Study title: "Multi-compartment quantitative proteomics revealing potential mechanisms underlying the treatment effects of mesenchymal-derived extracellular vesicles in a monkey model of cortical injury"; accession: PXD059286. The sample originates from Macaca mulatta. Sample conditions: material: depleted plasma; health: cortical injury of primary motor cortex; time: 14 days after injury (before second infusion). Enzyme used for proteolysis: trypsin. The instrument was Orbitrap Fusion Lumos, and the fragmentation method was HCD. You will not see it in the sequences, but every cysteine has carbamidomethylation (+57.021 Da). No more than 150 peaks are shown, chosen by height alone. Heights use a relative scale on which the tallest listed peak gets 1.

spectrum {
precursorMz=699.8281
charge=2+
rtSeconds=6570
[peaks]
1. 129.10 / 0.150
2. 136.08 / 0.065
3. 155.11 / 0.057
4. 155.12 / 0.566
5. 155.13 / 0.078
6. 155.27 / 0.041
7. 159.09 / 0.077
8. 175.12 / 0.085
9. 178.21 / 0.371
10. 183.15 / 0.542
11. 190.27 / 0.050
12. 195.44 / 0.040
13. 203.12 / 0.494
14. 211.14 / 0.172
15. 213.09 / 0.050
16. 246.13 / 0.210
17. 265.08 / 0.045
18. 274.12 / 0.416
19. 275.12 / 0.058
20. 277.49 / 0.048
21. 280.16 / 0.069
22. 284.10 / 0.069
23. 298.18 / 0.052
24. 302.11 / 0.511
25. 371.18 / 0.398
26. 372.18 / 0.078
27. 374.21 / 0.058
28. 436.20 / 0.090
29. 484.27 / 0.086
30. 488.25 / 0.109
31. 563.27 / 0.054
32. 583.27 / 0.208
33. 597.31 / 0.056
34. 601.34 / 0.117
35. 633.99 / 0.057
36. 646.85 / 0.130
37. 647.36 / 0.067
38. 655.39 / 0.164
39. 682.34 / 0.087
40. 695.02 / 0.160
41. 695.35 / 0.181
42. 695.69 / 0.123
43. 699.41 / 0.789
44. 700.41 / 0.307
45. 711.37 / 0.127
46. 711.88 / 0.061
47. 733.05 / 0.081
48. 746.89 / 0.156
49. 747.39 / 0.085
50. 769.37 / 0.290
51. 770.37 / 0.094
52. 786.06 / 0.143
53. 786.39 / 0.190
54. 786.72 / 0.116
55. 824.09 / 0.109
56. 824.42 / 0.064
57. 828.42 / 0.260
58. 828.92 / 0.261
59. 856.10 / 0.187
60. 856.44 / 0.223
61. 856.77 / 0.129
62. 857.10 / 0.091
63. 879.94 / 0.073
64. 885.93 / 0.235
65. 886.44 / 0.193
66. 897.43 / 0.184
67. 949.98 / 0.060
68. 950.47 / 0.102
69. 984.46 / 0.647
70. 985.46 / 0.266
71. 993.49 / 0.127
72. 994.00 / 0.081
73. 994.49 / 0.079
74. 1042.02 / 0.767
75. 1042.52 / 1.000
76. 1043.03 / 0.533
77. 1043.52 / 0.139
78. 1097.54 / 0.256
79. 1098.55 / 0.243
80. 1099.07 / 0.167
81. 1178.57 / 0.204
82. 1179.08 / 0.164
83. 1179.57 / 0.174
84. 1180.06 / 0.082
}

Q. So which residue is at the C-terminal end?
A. Arginine, R.

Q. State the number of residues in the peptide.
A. The peptide has 11 residues.

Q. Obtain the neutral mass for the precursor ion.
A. Neutral mass = 2 × (m/z − 1.00728) = 1397.642 Da.

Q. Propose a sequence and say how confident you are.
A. DWLSQSVFTCR (99%)

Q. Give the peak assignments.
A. 175.12 -> y(1) | 436.20 -> y(3) | 583.27 -> y(4) | 682.34 -> y(5) | 769.37 -> y(6) | 897.43 -> y(7) | 984.46 -> y(8) | 1097.54 -> y(9) | 302.11 -> b(2) | 284.10 -> b(2)-H2O | 274.12 -> a(2) | 159.09 -> imm(W) | 275.12 -> a(2) isotope | 770.37 -> y(6) isotope | 985.46 -> y(8) isotope

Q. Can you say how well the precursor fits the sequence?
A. The theoretical value, m/z 699.8272, yields a relative error of +1.3 ppm.